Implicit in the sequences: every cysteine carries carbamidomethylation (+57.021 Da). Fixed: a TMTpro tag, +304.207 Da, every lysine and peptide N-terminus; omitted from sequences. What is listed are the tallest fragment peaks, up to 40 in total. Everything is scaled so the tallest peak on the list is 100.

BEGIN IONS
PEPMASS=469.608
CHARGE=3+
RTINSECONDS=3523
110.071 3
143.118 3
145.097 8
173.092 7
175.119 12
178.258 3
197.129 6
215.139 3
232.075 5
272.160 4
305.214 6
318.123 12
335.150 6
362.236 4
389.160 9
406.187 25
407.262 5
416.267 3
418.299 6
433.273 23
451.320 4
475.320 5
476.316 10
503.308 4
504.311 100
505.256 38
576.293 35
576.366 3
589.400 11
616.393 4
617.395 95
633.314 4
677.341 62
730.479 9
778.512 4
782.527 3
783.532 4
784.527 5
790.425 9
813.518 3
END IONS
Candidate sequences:
#1 GAALITAVACR: 99%
PTMs: only the fixed ones
Chemical formula: C54[13C]7H108N16[15N]2O17S
From protein: Hexokinase-2 (Hk2, O08528)
Location: 900-910
Taxon: Mus musculus
Neutral mass: 1405.802 Da
Order not fixed by the main ion series: none
Ions assigned: 145.10 [TA-CO internal], 173.09 [TA internal], 175.12 [y1], 197.13 [IT-H2O internal], 215.14 [IT internal], 232.08 [AC internal], 272.16 [TAV internal], 305.21 [whole tag], 318.12 [y2-NH3], 335.15 [y2], 362.24 [b1], 389.16 [y3-NH3], 406.19 [y3], 433.27 [b2], 476.32 [a3], 504.31 [b3], 505.26 [y4], 576.29 [y5], 589.40 [a4], 617.40 [b4], 677.34 [y6], 730.48 [b5], 790.43 [y7], 813.52 [b6-H2O]

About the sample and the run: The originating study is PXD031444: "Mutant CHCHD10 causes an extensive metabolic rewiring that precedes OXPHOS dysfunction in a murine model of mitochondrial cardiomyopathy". Sample from Mus musculus. Recorded for this sample: material: heart. Digested with trypsin. The peptide ions were fragmented by HCD; the mass spectrometer was Orbitrap Fusion Lumos.